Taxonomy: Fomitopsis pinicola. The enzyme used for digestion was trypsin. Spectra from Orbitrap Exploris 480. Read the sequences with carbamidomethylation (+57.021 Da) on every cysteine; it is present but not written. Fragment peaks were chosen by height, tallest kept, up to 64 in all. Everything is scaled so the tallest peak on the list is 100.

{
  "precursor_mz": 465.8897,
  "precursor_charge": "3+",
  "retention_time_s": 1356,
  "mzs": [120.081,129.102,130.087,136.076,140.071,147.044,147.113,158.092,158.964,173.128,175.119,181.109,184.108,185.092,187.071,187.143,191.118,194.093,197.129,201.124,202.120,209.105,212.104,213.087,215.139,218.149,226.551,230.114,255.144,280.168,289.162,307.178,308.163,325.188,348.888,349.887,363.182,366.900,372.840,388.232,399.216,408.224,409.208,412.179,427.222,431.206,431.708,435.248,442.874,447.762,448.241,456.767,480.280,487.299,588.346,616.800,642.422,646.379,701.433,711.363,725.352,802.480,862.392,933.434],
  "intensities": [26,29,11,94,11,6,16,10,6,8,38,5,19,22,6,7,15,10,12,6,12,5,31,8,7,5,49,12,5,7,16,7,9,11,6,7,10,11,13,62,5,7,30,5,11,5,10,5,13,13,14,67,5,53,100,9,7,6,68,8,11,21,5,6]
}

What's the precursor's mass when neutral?
Multiplying (m/z − 1.00728) by 3 gives a neutral mass of 1394.647 Da.

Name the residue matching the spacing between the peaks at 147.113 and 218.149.
Observed 71.036, residue mass 71.037, matched to alanine (A).

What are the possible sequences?
YGEIAHADYSAAK
Confidence: confident, 99%

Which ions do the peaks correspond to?
129.102 y1-H2O, 130.087 y1-NH3, 136.076 immonium Y, 147.113 y1, 201.124 y2-NH3, 218.149 y2, 363.182 y7²⁺, 431.708 y8²⁺, 616.800 y12²⁺, 725.352 y7, 862.392 y8, 933.434 y9
Further peaks fit a co-eluting peptide: QTLTVVNR, 2+, precursor 465.77. Ions: 175.119 y1, 230.114 b2, 289.162 y2, 388.232 y3, 487.299 y4, 588.346 y5, 701.433 y6, 802.480 y7